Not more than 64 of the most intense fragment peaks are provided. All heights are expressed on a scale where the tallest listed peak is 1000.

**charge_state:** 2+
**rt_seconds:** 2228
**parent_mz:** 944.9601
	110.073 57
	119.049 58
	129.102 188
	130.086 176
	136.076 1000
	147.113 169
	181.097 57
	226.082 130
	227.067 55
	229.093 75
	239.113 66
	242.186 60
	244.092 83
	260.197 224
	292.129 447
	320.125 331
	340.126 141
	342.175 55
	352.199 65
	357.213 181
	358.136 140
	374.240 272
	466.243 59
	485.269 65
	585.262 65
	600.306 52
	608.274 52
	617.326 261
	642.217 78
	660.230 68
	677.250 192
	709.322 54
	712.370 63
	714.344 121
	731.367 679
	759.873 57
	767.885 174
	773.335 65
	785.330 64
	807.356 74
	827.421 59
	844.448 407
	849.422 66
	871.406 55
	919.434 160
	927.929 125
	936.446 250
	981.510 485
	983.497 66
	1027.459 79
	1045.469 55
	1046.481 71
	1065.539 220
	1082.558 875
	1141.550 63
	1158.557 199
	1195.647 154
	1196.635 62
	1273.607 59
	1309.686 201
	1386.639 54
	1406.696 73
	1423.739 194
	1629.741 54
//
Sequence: SSYQNNITHLNNENLK (prob. 99%)
Modifications: none
Theoretical neutral mass: 1887.9075 Da
Bonds covered: 12 of 15
From protein: Cyclin-dependent kinase 5 activator 1 (CDK5R1, Q15078)
Species: Homo sapiens
Order not fixed by the main ion series: S1-Q4
Assignments:
110.073,immonium H
129.102,y1-H2O
130.086,y1-NH3
136.076,immonium Y
147.113,y1
226.082,internal-NE-H2O
229.093,internal-NN
239.113,internal-TH
242.186,y2-H2O
244.092,internal-NE
260.197,y2
292.129,internal-YQ
320.125,b3-H2O
340.126,internal-NNE-H2O
342.175,internal-NNI
352.199,internal-ITH
357.213,y3-NH3
358.136,internal-NNE
374.240,y3
466.243,internal-NITH
485.269,y4-H2O
617.326,y5
677.250,b6-NH3
712.370,y12(2+)
714.344,y6-NH3
731.367,y6
767.885,y13-NH3(2+)
807.356,b7
827.421,y7-NH3
844.448,y7
849.422,y14-NH3(2+)
936.446,parent-NH3(2+)
981.510,y8
1027.459,b9-H2O
1045.469,b9
1046.481,b9 13C
1065.539,y9-NH3
1082.558,y9
1158.557,b10
1195.647,y10
1309.686,y11
1386.639,b12
1406.696,y12-NH3
1423.739,y12

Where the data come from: This one is from Homo sapiens. Tandem mass spectra were obtained by HCD.